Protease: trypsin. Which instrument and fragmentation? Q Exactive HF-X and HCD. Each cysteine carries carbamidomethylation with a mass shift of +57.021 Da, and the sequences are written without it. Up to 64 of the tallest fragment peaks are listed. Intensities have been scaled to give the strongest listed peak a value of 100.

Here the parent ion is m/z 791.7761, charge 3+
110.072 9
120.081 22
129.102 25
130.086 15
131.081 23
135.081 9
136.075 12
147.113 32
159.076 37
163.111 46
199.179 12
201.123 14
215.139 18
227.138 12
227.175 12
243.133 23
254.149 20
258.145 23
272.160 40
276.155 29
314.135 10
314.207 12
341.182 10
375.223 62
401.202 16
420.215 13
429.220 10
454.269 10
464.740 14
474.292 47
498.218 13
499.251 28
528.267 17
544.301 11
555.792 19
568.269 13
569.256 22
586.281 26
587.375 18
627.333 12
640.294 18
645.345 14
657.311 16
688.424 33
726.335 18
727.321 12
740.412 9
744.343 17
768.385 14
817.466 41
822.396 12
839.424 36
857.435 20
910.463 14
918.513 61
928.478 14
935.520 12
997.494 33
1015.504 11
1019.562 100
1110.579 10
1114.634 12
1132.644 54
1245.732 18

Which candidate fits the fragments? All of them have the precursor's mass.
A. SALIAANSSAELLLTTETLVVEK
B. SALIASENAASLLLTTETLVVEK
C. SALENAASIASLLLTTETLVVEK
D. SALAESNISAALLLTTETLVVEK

Which one? C, SALENAASIASLLLTTETLVVEK. Tally of matched b and y ions: 14 for A, 16 for B, 18 for C and 14 for D.

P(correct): 99%
Ions assigned:
147.113 → y1
276.155 → y2
375.223 → y3
474.292 → y4
587.375 → y5
688.424 → y6
817.466 → y7
918.513 → y8
1019.562 → y9
1132.644 → y10
1245.732 → y11
159.076 → b2
272.160 → b3
401.202 → b4
586.281 → b6
857.435 → b9
928.478 → b10
1015.504 → b11
129.102 → y1-H2O
130.086 → y1-NH3
258.145 → y2-H2O
1114.634 → y10-H2O
254.149 → b3-H2O
498.218 → b5-NH3
568.269 → b6-H2O
569.256 → b6-NH3
640.294 → b7-NH3
726.335 → b8-H2O
727.321 → b8-NH3
839.424 → b9-H2O
910.463 → b10-H2O
997.494 → b11-H2O
1110.579 → b12-H2O
131.081 → a2
199.179 → int. LL-CO
201.123 → int. SI
215.139 → int. LT
227.175 → int. LL
243.133 → int. LE
314.207 → int. SLL